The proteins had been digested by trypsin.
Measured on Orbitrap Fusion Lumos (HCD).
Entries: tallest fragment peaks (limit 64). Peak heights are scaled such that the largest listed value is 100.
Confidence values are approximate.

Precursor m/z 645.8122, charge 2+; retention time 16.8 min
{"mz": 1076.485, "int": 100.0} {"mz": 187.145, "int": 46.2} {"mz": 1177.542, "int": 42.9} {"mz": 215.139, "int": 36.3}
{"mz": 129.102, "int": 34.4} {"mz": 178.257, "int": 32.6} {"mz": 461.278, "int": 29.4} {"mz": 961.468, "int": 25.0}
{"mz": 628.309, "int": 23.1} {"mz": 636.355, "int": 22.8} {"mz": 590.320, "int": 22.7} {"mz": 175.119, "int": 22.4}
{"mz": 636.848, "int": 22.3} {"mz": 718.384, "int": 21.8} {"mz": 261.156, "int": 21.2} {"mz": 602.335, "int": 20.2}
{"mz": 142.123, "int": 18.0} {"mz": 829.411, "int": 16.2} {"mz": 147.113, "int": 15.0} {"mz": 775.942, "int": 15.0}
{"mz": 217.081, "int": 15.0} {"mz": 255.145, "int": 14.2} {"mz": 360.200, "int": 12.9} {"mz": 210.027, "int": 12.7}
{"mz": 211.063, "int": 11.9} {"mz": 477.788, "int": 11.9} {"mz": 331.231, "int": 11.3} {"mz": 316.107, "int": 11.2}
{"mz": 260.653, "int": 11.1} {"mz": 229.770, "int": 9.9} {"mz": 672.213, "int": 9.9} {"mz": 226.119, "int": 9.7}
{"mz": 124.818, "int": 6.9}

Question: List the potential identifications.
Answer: ITDDQQESLNK
How sure: almost certain

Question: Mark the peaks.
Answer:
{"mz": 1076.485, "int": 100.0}[y9+] {"mz": 187.145, "int": 46.2}[a2+] {"mz": 1177.542, "int": 42.9}[y10+] {"mz": 215.139, "int": 36.3}[b2+]
{"mz": 129.102, "int": 34.4}[y1-H2O+] {"mz": 178.257, "int": 32.6}[unknown] {"mz": 461.278, "int": 29.4}[y4+] {"mz": 961.468, "int": 25.0}[y8+]
{"mz": 628.309, "int": 23.1}[unknown] {"mz": 636.355, "int": 22.8}[unknown] {"mz": 590.320, "int": 22.7}[y5+] {"mz": 175.119, "int": 22.4}[unknown]
{"mz": 636.848, "int": 22.3}[unknown] {"mz": 718.384, "int": 21.8}[y6+] {"mz": 261.156, "int": 21.2}[y2+] {"mz": 602.335, "int": 20.2}[unknown]
{"mz": 142.123, "int": 18.0}[unknown] {"mz": 829.411, "int": 16.2}[y7-NH3+] {"mz": 147.113, "int": 15.0}[y1+] {"mz": 775.942, "int": 15.0}[unknown]
{"mz": 217.081, "int": 15.0}[unknown] {"mz": 255.145, "int": 14.2}[unknown] {"mz": 360.200, "int": 12.9}[unknown] {"mz": 210.027, "int": 12.7}[unknown]
{"mz": 211.063, "int": 11.9}[unknown] {"mz": 477.788, "int": 11.9}[unknown] {"mz": 331.231, "int": 11.3}[unknown] {"mz": 316.107, "int": 11.2}[unknown]
{"mz": 260.653, "int": 11.1}[unknown] {"mz": 229.770, "int": 9.9}[unknown] {"mz": 672.213, "int": 9.9}[unknown] {"mz": 226.119, "int": 9.7}[unknown]
{"mz": 124.818, "int": 6.9}[unknown]

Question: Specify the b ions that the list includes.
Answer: b2.

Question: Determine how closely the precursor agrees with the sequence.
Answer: The calculated m/z equals 645.8122; accordingly, the error equals -0.1 ppm.

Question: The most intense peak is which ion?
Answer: m/z 1076.485: y9+, the last 9 residues (DDQQESLNK), charge 1+.